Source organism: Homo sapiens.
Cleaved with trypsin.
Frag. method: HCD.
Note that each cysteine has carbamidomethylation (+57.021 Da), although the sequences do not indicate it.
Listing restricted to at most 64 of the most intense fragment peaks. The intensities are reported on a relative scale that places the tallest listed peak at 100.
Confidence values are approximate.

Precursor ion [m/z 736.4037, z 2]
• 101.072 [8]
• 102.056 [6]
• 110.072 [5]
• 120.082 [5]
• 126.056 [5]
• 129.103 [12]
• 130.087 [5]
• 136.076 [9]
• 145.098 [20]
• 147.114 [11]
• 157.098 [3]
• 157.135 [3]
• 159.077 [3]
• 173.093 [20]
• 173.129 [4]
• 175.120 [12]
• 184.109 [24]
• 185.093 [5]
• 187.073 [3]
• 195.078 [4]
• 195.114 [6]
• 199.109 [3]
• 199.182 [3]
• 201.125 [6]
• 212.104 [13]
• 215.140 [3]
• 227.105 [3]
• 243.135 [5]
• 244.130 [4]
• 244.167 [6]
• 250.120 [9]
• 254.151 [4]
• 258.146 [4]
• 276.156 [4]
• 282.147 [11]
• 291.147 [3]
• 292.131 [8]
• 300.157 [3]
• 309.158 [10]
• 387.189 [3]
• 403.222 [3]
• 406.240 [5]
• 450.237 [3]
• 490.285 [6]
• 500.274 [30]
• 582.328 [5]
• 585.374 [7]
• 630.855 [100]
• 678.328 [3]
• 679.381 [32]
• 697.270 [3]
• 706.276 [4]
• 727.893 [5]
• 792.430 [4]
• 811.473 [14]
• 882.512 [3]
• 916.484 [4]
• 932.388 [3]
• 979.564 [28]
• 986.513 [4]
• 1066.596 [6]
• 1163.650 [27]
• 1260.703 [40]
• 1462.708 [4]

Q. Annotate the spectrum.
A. 102.056 -> imm(E) | 157.098 -> int PS-CO | 173.129 -> int TV-CO | 175.120 -> y1 | 184.109 -> a2 | 185.093 -> int PS | 195.078 -> b2-NH3 | 195.114 -> int PP | 199.109 -> int PT | 201.125 -> int TV | 212.104 -> b2 | 227.105 -> int PE | 282.147 -> int PPS | 291.147 -> b3-H2O | 292.131 -> b3-NH3 | 309.158 -> b3 | 406.240 -> y7++ | 450.237 -> int PPSPA | 490.285 -> y9++ | 582.328 -> y11++ | 585.374 -> y5 | 630.855 -> y12++ | 679.381 -> y13++ | 727.893 -> prec-NH3++ | 811.473 -> y7 | 882.512 -> y8 | 979.564 -> y9 | 1066.596 -> y10 | 1163.650 -> y11 | 1260.703 -> y12

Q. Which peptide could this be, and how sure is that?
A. NPPPSPAPEPTVIR
Confidence: confident, 99%

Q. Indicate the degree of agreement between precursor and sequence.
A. Since the calculated m/z is 736.3988, the error works out to +6.6 ppm.

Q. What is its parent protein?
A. Magnesium transporter NIPA4 (NIPAL4, Q0D2K0), residues 361 to 374.

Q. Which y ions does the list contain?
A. y1, y5, y7, y8, y9, y10, y11, y12 and y13.